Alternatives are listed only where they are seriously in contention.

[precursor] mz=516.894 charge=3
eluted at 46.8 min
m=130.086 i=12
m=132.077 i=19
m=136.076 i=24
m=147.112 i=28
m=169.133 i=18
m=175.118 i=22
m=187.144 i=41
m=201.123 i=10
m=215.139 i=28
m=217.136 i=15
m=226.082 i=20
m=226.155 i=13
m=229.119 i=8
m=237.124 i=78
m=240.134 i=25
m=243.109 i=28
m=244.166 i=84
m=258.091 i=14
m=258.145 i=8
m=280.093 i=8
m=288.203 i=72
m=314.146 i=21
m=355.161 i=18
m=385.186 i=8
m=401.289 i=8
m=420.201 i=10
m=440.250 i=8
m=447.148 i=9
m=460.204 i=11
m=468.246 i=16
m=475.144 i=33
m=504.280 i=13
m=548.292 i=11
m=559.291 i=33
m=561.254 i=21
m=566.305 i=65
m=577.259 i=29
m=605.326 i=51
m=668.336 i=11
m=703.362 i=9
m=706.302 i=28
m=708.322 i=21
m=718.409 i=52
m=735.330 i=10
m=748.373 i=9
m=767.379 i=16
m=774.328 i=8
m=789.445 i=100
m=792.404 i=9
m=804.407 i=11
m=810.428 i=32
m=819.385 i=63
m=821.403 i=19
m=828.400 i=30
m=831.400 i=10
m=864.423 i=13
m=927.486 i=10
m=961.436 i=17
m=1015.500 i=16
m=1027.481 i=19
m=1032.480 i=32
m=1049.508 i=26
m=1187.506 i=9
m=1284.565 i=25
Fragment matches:
| m/z | ion |
|---|---|
| 130.086 | y1-17 |
| 136.076 | immonium Y |
| 147.112 | y1 |
| 237.124 | a2 |
| 566.305 | y5 |
| 810.428 | y7 |
| 1027.481 | y9 |
| 1187.506 | y10 |
| 1284.565 | y11 |
Suggested sequence: TYPC(cam)GC(cam)PFPGQHK, almost certain
Mods: carbamidomethylation on C4 and carbamidomethylation on C6
Calculated monoisotopic mass: 1547.6650 Da
Bond coverage: 6 of 12
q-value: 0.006
From protein: Uncharacterized protein (g.16131, A0A1B6GRR8)
Location: 50-62
Precursor neutral mass: 1547.660 Da
Probably co-isolated: NQALTTDLR (2+), giving y1 175.118, b2 243.109, y2 288.203, b3 314.146, y4 504.280, y5 605.326, y6 718.409, y7 789.445

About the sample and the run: enzyme=trypsin. The measurements were made on Orbitrap Fusion Lumos.